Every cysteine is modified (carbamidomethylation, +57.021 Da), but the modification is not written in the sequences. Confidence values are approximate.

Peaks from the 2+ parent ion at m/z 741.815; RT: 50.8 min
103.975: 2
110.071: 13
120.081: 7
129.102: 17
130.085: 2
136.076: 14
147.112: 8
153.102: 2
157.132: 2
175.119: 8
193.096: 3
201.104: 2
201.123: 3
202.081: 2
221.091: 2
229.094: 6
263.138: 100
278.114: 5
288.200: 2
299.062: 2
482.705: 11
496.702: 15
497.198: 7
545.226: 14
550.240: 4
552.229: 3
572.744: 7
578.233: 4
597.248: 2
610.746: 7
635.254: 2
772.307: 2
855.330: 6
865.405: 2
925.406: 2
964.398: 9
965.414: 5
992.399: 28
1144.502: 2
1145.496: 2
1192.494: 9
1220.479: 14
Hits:
#1 GYGYHGYGHPMPF (confidence 99%)
PTMs: none
Chemical formula: C71H87N17O17S
Calculated mass: 1481.6187 Da
Explained intensity: 71%
Bond coverage: 8 of 12
Protein's organism: Nasonia vitripennis
Neutral mass: 1481.615 Da
Cleavage: one end was not made by the enzyme
Assigned peaks: imm. H (110.071); imm. F (120.081); imm. Y (136.076); a2+ (193.096); b2+ (221.091); y2+ (263.138); b3+ (278.114); b9++ (496.702); b10++ (545.226); a5+ (550.240); b5+ (578.233); b11++ (610.746); b6+ (635.254); b8+ (855.330); a9+ (964.398); b9+ (992.399); a11+ (1192.494); b11+ (1220.479)

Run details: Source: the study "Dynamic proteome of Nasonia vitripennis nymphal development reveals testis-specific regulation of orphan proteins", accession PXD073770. Sample organism: Nasonia vitripennis. For digestion, trypsin was used. MS/MS acquired on Q Exactive HF.